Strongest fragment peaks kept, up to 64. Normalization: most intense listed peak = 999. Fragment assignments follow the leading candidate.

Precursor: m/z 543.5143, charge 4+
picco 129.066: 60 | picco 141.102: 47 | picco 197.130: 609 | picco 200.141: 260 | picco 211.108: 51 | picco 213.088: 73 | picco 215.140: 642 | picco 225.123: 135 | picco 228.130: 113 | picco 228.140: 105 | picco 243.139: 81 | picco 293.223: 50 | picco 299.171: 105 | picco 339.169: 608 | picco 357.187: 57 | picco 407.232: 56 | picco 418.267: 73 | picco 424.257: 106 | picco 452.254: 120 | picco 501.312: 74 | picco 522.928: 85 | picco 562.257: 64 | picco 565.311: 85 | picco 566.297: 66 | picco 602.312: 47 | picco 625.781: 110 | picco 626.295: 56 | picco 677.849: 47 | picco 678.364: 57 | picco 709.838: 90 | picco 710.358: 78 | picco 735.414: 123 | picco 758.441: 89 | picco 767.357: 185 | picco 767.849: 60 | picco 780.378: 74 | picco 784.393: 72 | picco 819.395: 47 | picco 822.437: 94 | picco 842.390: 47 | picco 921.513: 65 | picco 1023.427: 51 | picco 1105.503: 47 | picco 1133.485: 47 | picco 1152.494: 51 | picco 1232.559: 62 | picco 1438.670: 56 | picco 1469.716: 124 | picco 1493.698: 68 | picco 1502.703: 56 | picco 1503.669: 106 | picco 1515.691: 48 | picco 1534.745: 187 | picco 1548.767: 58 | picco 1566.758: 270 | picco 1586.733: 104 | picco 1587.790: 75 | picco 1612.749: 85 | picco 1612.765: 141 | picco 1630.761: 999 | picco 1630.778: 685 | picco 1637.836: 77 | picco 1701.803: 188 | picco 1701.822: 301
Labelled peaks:
ion	m/z
y4	418.267
y5	565.311
y7	735.414
y8	822.437
y9	921.513
y15++	767.357
y16	1630.761
y17	1701.803
b2	243.139
b15	1493.698
y8-CH4SO	758.441
y15-CH4SO	1469.716
y15-H2O	1515.691
y16-H2O	1612.749
y17-H2O++	842.390
b2-H2O	225.123
b3-H2O	339.169
b4-H2O	452.254
b11-H2O	1133.485
b12-H2O	1232.559
a2	215.140
NLA internal	299.171
Possible identities:
1. EINLAPDSSSVVVSGLM[+15.9949]VATK with a calcium ion in place of two protons (+37.947 Da) (unlocalised), 0.90

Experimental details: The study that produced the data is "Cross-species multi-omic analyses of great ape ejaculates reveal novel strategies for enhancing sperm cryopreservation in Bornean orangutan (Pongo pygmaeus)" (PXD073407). The study's record names Pan troglodytes and Pongo pygmaeus. Sample conditions: material: seminal plasma. The peptides come from proteins digested with trypsin. Spectra were acquired on Orbitrap Fusion.